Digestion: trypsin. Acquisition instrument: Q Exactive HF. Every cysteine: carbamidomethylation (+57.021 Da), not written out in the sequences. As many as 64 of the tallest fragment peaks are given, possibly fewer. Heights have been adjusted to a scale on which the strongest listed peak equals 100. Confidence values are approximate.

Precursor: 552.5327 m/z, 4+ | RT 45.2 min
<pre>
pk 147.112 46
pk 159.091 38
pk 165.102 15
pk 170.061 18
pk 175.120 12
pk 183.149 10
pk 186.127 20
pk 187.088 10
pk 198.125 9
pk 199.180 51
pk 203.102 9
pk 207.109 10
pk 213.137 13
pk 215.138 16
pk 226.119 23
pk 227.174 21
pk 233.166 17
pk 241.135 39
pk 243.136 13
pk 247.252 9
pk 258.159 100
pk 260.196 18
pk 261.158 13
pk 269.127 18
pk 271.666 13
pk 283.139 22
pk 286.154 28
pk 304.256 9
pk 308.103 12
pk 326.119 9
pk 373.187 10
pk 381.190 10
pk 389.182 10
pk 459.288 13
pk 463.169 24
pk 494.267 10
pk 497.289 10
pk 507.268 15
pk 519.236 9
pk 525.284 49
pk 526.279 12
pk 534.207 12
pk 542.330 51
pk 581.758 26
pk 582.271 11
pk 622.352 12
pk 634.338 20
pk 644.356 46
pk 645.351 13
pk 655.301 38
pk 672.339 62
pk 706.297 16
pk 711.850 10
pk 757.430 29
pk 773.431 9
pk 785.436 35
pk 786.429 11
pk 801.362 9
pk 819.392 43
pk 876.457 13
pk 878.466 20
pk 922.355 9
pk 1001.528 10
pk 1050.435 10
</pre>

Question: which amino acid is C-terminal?
Lysine [K].

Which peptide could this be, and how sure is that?
RPPSSFLLFCQDHYAQLK [0.99]

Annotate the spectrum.
147.11 (y1+) | 260.20 (y2+) | 459.29 (y4+) | 507.27 (b5-H2O+) | 525.28 (b5+) | 581.76 (y9++) | 622.35 (y5+) | 655.30 (y10++) | 672.34 (b6+) | 711.85 (y11++) | 757.43 (a7+) | 785.44 (b7+)

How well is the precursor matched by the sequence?
Compared with the calculated m/z (552.5321), the error amounts to +1.1 ppm.

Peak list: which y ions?
y1, y2, y4, y5, y9, y10 and y11.

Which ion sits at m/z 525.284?
It is b5+ at m/z 525.284: the first 5 residues (RPPSS), charge 1+.

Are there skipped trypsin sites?
It has none.